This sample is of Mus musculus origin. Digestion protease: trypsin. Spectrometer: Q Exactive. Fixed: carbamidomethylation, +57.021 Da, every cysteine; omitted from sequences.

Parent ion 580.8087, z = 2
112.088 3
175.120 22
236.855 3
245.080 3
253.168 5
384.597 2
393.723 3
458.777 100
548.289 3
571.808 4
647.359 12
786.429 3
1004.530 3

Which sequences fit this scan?
1. EDLRVLMER, 99%

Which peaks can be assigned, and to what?
112.088 -> immonium R-NH3, 175.120 -> y1, 245.080 -> b2, 393.723 -> y6-NH3 2+, 458.777 -> y7 2+, 548.289 -> y4, 571.808 -> parent-H2O 2+, 647.359 -> y5, 786.429 -> y6-NH3